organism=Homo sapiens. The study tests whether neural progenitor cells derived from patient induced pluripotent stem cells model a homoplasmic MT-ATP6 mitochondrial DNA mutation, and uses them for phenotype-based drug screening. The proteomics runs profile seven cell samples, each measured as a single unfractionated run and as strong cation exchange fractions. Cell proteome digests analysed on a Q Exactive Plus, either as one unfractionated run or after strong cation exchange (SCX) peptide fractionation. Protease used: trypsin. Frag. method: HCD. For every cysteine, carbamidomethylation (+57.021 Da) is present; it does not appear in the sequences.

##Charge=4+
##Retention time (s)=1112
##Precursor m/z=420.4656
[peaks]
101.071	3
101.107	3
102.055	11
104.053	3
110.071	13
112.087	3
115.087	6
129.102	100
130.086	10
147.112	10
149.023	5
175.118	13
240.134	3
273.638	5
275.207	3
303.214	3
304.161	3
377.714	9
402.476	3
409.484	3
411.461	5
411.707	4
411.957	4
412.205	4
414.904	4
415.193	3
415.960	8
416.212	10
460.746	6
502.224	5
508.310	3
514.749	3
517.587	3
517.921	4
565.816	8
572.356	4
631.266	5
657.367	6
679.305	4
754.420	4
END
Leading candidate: ERESEKLKDECKK (firm)
Mods: only the fixed ones
Mass error: -1.4 ppm
Protein: Early endosome antigen 1 (EEA1, Q15075)
Organism: Homo sapiens
Neutral mass: 1677.833 Da
What each peak is:
147.112: y1
275.207: y2
679.305: y5
460.746: y7^2
415.193: b3
502.224: b4
631.266: b5
129.102: y1-18
130.086: y1-17
273.638: y4-18^2
102.055: a1
415.960: precursor-18^4
416.212: precursor-17^4
101.107: K immonium
112.087: R-17 immonium